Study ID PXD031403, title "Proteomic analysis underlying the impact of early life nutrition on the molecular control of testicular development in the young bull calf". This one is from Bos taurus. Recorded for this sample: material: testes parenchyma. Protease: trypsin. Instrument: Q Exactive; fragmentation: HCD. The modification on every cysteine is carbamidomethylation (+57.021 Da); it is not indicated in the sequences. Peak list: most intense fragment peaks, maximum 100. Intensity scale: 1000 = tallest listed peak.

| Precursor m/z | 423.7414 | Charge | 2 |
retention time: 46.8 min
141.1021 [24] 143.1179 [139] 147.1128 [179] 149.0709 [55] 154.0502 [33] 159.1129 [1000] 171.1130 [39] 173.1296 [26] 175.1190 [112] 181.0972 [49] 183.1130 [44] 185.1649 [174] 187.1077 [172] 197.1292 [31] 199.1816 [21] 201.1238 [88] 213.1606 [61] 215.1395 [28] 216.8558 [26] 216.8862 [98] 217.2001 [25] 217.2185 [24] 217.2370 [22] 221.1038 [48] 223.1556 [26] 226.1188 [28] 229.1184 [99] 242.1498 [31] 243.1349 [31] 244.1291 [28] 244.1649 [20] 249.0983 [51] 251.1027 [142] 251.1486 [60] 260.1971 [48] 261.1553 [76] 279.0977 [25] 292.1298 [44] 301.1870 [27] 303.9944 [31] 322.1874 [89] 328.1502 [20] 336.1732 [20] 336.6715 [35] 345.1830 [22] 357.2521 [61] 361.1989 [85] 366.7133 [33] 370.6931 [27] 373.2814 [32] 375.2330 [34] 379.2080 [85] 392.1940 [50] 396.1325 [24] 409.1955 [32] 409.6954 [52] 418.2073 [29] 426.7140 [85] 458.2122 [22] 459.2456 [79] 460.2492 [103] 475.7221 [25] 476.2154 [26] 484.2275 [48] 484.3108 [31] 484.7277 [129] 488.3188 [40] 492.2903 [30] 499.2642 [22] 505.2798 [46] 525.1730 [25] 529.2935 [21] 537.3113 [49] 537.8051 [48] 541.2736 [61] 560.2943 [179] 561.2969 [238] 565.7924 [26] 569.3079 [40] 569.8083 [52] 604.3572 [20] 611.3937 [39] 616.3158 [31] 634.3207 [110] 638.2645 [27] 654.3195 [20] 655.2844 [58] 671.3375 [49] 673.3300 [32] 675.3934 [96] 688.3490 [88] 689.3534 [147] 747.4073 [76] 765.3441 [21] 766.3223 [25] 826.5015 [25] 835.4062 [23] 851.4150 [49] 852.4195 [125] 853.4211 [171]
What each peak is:
147.1128  y1
261.1553  y2
392.1940  y3
505.2798  y4
634.3207  y5
747.4073  y6
213.1606  b2
244.1291  y2-NH3
616.3158  y5-H2O
185.1649  a2
Putative peptide: VLELMNK (very likely, 90%)
Modified residues: none; Elemental formula: C37H67N9O11S; Share of listed intensity explained: 12%; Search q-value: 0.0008; Protein: Nuclear pore complex protein Nup93 (NUP93, A5PJZ5); Measured neutral mass: 845.468 Da
Further peaks fit a co-eluting peptide: SVIDYQTHFR/3 at m/z 422.55, with y1 175.1190, b2 187.1077, y2 322.1874, y3 459.2456, y4 560.2943, y5 688.3490, y6 851.4150